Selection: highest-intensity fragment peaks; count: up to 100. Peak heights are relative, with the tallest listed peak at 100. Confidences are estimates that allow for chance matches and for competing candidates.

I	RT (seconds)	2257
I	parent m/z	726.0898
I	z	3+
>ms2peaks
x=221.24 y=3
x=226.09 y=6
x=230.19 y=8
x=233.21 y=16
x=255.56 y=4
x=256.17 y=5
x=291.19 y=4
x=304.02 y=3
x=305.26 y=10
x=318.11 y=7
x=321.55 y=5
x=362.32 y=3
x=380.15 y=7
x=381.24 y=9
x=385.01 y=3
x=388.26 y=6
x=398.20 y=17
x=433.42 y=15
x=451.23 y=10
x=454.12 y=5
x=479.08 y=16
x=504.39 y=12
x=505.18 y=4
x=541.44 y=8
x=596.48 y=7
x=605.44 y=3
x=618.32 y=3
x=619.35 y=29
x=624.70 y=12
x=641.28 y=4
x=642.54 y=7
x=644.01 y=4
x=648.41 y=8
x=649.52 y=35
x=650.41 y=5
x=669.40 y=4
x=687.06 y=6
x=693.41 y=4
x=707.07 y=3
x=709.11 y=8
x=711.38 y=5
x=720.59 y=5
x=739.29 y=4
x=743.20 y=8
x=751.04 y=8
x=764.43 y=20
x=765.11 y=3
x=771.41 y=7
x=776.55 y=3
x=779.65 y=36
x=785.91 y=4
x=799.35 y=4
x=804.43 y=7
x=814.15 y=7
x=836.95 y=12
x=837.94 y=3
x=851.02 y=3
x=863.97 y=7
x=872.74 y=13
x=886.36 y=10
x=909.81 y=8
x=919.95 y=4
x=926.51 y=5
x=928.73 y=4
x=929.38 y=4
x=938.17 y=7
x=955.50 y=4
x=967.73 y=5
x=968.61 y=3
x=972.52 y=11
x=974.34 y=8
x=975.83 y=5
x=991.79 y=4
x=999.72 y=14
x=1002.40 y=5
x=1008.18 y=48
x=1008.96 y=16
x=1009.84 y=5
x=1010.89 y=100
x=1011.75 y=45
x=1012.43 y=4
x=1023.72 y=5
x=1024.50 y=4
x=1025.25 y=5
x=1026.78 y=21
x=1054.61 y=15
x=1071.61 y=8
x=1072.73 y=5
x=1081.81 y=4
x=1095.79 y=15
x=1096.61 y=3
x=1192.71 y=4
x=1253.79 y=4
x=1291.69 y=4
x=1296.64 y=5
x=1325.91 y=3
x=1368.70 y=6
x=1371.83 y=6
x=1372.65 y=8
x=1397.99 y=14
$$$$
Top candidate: [+304.2071]-QAN[+0.9840]GGAYQK[+304.2071]PTK[+304.2071] (0.98)
Modifications: a TMTpro tag on the N-terminus, deamidation on N3, a TMTpro tag on K9 and a TMTpro tag on K12
Chemical formula: C78[13C]21H161N19[15N]6O28
Monoisotopic mass: 2175.2470 Da
Precursor mass error: +0.3 ppm
Bond coverage: 8 of 11
Source protein: Syndecan-1 (SDC1, P18827)
Position in protein: 293-304
Protein's organism: Homo sapiens
Measured neutral mass: 2175.248 Da
Order taken from the database: G5-A6, Y7-Q8, P10-T11
Annotated peaks: 451.23 (y(1)), 649.52 (y(3)), 1081.81 (y(4)), 687.06 (y(6)^2+), 751.04 (y(8)^2+), 779.65 (y(9)^2+), 836.95 (y(10)^2+), 872.74 (y(11)^2+), 504.39 (b(2)), 619.35 (b(3)), 804.43 (b(6)), 1095.79 (b(8)), 764.43 (b(9)^2+), 433.42 (b(1) or y(1)-18), 650.41 (y(3) M+1), 1096.61 (b(8) M+1)

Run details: The sample was obtained from Homo sapiens. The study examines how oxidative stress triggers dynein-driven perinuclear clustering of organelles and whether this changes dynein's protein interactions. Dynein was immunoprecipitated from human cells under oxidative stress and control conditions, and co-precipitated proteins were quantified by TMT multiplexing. Dynein immunoprecipitation; on-bead reduction, alkylation, trypsin digestion; TMTpro 18plex labelling, pooled, high-pH reverse-phase fractionation; nanoLC C18 on Orbitrap Eclipse with FAIMS (three compensation voltages), real-time search SPS-MS3 reporter quantification. The digest was prepared with trypsin. Spectra from Orbitrap Eclipse, fragmentation method HCD. Fragments were measured at unit resolution, so match them within 0.5 m/z.